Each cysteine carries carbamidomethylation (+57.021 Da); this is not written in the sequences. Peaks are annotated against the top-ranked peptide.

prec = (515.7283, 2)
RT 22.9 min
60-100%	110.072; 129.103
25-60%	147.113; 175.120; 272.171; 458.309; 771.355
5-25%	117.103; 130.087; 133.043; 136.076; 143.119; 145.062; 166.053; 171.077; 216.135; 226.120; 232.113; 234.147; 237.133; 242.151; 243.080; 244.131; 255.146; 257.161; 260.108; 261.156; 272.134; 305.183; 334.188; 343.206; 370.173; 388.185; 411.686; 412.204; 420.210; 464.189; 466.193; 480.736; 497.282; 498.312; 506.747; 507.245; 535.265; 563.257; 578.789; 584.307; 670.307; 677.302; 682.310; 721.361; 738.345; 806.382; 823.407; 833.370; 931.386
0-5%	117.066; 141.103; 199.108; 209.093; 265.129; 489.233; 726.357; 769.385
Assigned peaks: 147.113 y1, 305.183 y3, 420.210 y4, 507.245 y5, 670.307 y6, 771.355 y7, 931.386 y8, 466.193 y8++, 260.108 b2, 129.103 y1-H2O, 130.087 y1-NH3, 489.233 y5-H2O, 232.113 a2, 133.043 Imm-C(cam), 136.076 Imm-Y
Peptide matches: {"VCTYSN(deam)GTK": 0.99}
Chemical formula: C42H67N11O17S; Theoretical neutral mass: 1029.4437 Da; Error: -1.6 ppm; Explained intensity: 36%; Source protein: Cathepsin B (Q9BLI9); Residues: 124-132; Species: Bombyx mori; Order not fixed by the main ion series: G7-T8

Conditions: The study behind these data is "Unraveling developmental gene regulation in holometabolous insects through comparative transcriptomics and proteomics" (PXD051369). Biological source: Bombyx mori. The sample: material: whole animal; time: pupa, day 3 post-pupation; stage: pupa. Digest: trypsin. The instrument in this experiment was Orbitrap Exploris 480; ions were fragmented by HCD.